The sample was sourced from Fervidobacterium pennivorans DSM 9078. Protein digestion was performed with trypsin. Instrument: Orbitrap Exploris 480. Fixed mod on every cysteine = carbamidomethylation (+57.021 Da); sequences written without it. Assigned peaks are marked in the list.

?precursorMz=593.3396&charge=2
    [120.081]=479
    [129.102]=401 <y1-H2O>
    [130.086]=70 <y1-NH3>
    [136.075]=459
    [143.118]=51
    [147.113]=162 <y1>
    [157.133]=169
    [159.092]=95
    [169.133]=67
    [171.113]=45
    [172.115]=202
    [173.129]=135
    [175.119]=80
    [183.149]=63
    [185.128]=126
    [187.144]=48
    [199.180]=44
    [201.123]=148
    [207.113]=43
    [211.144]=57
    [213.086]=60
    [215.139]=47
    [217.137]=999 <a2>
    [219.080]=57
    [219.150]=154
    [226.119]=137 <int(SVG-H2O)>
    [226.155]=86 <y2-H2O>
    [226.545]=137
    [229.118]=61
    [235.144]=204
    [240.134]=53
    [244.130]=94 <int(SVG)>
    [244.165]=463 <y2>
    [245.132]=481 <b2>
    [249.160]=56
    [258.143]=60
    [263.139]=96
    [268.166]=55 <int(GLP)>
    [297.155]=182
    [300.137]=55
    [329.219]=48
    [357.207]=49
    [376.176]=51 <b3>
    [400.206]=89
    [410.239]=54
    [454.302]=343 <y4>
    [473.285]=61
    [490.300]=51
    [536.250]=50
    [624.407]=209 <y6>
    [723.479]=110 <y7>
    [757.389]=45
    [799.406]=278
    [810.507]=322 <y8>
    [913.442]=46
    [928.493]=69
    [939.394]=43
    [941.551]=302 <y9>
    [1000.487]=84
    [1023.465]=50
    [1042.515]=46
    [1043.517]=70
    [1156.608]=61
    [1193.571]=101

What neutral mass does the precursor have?
1184.665 Da, the result of (m/z minus 1.00728) times 2.

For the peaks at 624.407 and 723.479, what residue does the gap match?
Peak-to-peak difference 99.072; matches valine (V), residue mass 99.068.

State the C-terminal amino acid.
It is lysine (K).

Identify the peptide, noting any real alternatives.
MLMSVGLPLPK (prob. 99%)

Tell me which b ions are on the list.
b2 and b3.

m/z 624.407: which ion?
The peak at m/z 624.407 is the ion y6, which here means the last 6 residues (GLPLPK), charge 1+.